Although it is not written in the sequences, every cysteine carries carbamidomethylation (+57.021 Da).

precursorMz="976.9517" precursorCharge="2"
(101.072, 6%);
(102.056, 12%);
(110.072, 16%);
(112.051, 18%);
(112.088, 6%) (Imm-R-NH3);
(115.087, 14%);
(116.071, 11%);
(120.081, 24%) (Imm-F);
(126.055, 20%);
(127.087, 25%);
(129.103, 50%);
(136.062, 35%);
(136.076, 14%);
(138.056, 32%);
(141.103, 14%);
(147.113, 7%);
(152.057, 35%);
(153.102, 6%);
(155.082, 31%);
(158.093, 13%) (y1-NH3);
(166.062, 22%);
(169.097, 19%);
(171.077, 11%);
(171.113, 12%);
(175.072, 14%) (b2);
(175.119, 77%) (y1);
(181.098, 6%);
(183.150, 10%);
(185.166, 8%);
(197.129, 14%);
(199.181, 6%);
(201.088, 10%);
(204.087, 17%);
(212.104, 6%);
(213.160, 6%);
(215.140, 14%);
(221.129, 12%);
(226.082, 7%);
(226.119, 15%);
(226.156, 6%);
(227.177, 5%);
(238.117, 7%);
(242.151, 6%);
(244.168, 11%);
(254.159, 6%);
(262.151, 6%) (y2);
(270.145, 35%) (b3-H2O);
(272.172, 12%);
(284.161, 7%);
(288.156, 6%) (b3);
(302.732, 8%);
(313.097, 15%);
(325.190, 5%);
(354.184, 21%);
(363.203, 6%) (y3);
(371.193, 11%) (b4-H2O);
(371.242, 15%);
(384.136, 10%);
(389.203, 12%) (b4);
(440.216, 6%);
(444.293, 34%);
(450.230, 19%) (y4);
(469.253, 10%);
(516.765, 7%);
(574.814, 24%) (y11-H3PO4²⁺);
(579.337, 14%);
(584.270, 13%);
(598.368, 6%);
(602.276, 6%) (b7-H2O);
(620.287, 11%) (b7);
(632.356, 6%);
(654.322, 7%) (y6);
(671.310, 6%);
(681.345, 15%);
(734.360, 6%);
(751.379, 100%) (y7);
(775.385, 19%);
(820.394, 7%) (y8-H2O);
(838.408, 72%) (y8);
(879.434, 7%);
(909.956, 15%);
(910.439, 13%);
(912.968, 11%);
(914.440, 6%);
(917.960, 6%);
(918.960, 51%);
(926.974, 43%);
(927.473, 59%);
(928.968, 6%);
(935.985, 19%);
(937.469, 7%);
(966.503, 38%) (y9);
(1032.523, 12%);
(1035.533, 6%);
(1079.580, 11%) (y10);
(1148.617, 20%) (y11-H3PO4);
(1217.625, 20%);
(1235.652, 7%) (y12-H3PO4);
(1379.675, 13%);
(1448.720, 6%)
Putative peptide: SSLTSGSSS[Phospho]IKSPGFSTSR
Probability: 90%
Other possibilities: SSLTSGSS[Phospho]SIKSPGFSTSR 5%
These differ only in where the modification sits.
Monoisotopic mass: 1951.8888 Da
Intensity explained: 32%
Cleavages seen: 13 of 18
Observed mass: 1951.889 Da
Residues the ladder does not order: S5-S7, S8-S9, G14-F15

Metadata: Organism(s): Neurospora crassa. Sample details: strain: FGSC 2489; genotype: wild type; medium: Vogel's salts, pre-grown on 2% sucrose; treatment: cellobiose; dose: 0.5%; time: 2 minute; extract: IMAC phosphopeptide enrichment. Measurements were performed with Q Exactive as the instrument.